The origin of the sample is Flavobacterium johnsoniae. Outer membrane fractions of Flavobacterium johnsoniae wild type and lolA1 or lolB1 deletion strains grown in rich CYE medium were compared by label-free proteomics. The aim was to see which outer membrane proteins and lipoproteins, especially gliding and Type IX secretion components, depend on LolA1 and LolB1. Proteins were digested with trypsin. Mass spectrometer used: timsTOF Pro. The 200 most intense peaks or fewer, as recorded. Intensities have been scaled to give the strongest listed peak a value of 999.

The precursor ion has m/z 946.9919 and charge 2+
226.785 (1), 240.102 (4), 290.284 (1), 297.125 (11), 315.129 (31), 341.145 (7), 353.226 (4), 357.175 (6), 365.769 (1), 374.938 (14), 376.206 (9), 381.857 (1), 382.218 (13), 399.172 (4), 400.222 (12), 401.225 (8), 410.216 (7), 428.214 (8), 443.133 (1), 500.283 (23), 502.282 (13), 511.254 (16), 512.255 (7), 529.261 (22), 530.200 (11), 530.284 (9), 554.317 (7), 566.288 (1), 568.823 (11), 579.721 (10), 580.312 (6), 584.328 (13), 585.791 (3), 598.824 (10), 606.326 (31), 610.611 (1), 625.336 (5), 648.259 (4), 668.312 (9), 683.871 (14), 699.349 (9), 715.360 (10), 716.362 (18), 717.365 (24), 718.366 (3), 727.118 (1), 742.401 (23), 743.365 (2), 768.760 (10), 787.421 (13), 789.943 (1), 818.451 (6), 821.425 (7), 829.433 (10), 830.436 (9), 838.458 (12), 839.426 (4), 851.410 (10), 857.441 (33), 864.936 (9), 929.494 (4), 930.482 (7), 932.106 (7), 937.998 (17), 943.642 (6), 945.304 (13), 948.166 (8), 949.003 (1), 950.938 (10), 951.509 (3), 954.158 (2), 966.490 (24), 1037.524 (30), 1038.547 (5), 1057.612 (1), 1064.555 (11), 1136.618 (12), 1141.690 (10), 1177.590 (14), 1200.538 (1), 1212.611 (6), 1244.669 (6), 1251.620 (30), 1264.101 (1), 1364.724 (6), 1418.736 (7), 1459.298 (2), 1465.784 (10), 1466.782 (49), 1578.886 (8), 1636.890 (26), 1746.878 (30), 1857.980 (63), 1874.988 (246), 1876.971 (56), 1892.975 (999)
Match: EQGITIDVAHIYFSTAK - 0.90
Modifications: none | Error: +0.7 ppm | Intensity explained: 58% | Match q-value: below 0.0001 | Neutral mass: 1891.969 Da | Residues the ladder does not order: E1-Q2, Y12-A16
Explained peaks: 240.102 = b2-18 | 297.125 = b3-18 | 315.129 = b3 | 400.222 = a4 | 428.214 = b4 | 511.254 = b5-18 | 512.255 = b5-18 13C | 529.261 = b5 | 580.312 = b11-18(2+) | 716.362 = y6 | 789.943 = y14(2+) | 818.451 = y15(2+) | 829.433 = y7 | 830.436 = y7 13C | 839.426 = b8-17 | 864.936 = b16-18(2+) | 937.998 = p-18(2+) | 966.490 = y8 | 1037.524 = y9 | 1064.555 = b10 | 1136.618 = y10 | 1251.620 = y11 | 1364.724 = y12 | 1465.784 = y13 | 1746.878 = b16 | 1892.975 = p